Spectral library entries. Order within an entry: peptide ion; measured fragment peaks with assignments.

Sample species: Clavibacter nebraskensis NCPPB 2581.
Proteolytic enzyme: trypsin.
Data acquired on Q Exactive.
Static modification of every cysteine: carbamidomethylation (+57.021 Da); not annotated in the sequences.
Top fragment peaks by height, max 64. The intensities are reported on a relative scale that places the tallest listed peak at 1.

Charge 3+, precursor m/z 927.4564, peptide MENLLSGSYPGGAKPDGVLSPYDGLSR
Peak: 261.090 / 0.02 (b2+) | Peak: 283.140 / 0.01 (PGGA internal) | Peak: 357.176 / 0.01 (ENL internal) | Peak: 375.132 / 0.06 (b3+) | Peak: 411.234 / 0.05 (PGGAK internal) | Peak: 432.256 / 0.09 (y4+) | Peak: 460.222 / 0.04 (a4+) | Peak: 488.217 / 0.05 (b4+) | Peak: 556.279 / 0.02 | Peak: 573.306 / 0.02 (y11-H2O++)
Peak: 601.302 / 0.02 (b5+) | Peak: 752.394 / 0.03 (y14++) | Peak: 779.402 / 0.02 (y15-NH3++) | Peak: 807.398 / 0.12 (y7+) | Peak: 884.452 / 0.04 (y18-H2O++) | Peak: 893.456 / 0.58 (y18++) | Peak: 894.426 / 0.07 (y8+) | Peak: 930.429 / 0.02 | Peak: 974.988 / 0.12 (y19++) | Peak: 979.511 / 0.01
Peak: 1007.514 / 0.10 (y9+) | Peak: 1017.461 / 0.05 | Peak: 1018.494 / 0.07 | Peak: 1047.019 / 0.31 (y21++) | Peak: 1081.521 / 0.07 (y22-H2O++) | Peak: 1090.533 / 0.85 (y22++) | Peak: 1106.589 / 0.01 (y10+) | Peak: 1138.573 / 0.04 | Peak: 1147.576 / 0.36 | Peak: 1163.604 / 0.34 (y11+)
Peak: 1203.617 / 0.04 (y24++) | Peak: 1261.139 / 0.04 | Peak: 1278.630 / 0.03 (y12+) | Peak: 1287.631 / 0.02 | Peak: 1354.657 / 0.06 | Peak: 1357.656 / 0.03 | Peak: 1375.683 / 1.00 (y13+) | Peak: 1503.770 / 0.05 (y14+) | Peak: 1688.865 / 0.04 (y17+) | Peak: 1748.809 / 0.06
Peak: 1786.923 / 0.12
Match probability: 0.99

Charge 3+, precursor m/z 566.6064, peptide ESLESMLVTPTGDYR
Peak: 178.052 / 0.12 | Peak: 210.024 / 0.02 | Peak: 312.153 / 0.02 (b3-H2O+) | Peak: 330.165 / 0.02 (b3+) | Peak: 332.162 / 0.02 (SML internal) | Peak: 338.180 / 0.25 (y2+) | Peak: 354.667 / 0.10 (y6++) | Peak: 371.155 / 0.02 (PTGD internal) | Peak: 399.183 / 0.01 | Peak: 405.191 / 0.01 (y7++)
Peak: 441.197 / 0.03 (b4-H2O+) | Peak: 502.263 / 0.01 (y9-H2O++) | Peak: 510.222 / 0.10 (y4+) | Peak: 512.216 / 0.02 | Peak: 528.228 / 0.02 (b5-H2O+) | Peak: 530.229 / 0.04 | Peak: 532.283 / 0.01 | Peak: 557.278 / 0.04 | Peak: 611.274 / 0.22 (y5+) | Peak: 621.264 / 0.02
Peak: 641.258 / 0.06 | Peak: 643.311 / 0.04 | Peak: 646.290 / 0.02 | Peak: 659.269 / 0.09 (b6-H2O+) | Peak: 661.317 / 0.02 | Peak: 677.277 / 0.03 (b6+) | Peak: 690.312 / 0.07 (y6-H2O+) | Peak: 708.326 / 1.00 (y6+) | Peak: 765.348 / 0.08 | Peak: 772.353 / 0.10 (b7-H2O+)
Peak: 790.362 / 0.05 (b7+) | Peak: 809.372 / 0.29 (y7+) | Peak: 890.432 / 0.06 (y8-H2O+) | Peak: 908.446 / 0.14 (y8+)
Match probability: 0.99

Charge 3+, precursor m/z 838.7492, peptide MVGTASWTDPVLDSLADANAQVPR
Peak: 272.171 / 0.07 (y2+) | Peak: 298.139 / 0.02 (LDS-H2O internal) | Peak: 316.149 / 0.01 (LDS internal) | Peak: 371.238 / 0.04 (y3+) | Peak: 425.238 / 0.04 (DPVL internal) | Peak: 442.210 / 0.02 (b5-H2O+) | Peak: 460.220 / 0.01 (b5+) | Peak: 494.256 / 0.01 | Peak: 499.298 / 0.04 (y4+) | Peak: 523.733 / 0.05
Peak: 529.241 / 0.02 (b6-H2O+) | Peak: 540.263 / 0.01 | Peak: 570.335 / 0.07 (y5+) | Peak: 573.264 / 0.02 | Peak: 599.280 / 0.01 | Peak: 629.810 / 0.02 | Peak: 641.313 / 0.01 | Peak: 667.352 / 0.02 (y6-NH3+) | Peak: 670.309 / 0.01 | Peak: 684.377 / 0.19 (y6+)
Peak: 687.318 / 0.01 | Peak: 697.306 / 0.02 | Peak: 701.285 / 0.02 | Peak: 715.320 / 0.04 (b7-H2O+) | Peak: 719.296 / 0.02 | Peak: 721.840 / 0.01 | Peak: 733.332 / 0.03 (b7+) | Peak: 738.391 / 0.02 (y7-NH3+) | Peak: 755.413 / 0.31 (y7+) | Peak: 798.360 / 0.02
Peak: 811.417 / 0.03 | Peak: 816.366 / 0.04 (b8-H2O+) | Peak: 818.366 / 0.01 | Peak: 827.395 / 0.02 | Peak: 834.385 / 0.03 (b8+) | Peak: 853.412 / 0.06 (y8-NH3+) | Peak: 870.438 / 0.65 (y8+) | Peak: 897.407 / 0.02 | Peak: 914.410 / 0.06 | Peak: 924.450 / 0.09 (y9-NH3+)
Peak: 931.394 / 0.08 (b9-H2O+) | Peak: 941.476 / 1.00 (y9+) | Peak: 949.404 / 0.27 (b9+) | Peak: 1028.480 / 0.03 | Peak: 1046.464 / 0.03 (b10+) | Peak: 1054.562 / 0.14 (y10+) | Peak: 1067.528 / 0.03 | Peak: 1127.514 / 0.14 (b11-H2O+) | Peak: 1141.589 / 0.15 (y11+) | Peak: 1145.526 / 0.40 (b11+)
Peak: 1238.606 / 0.08 (y12-H2O+) | Peak: 1240.598 / 0.05 (b12-H2O+) | Peak: 1256.618 / 0.30 (y12+) | Peak: 1369.702 / 0.13 (y13+) | Peak: 1442.656 / 0.12 (b14-H2O+) | Peak: 1443.657 / 0.14 (b14-H2O+ M+1) | Peak: 1460.664 / 0.08 (b14+) | Peak: 1565.813 / 0.06 (y15+)
Match probability: 0.99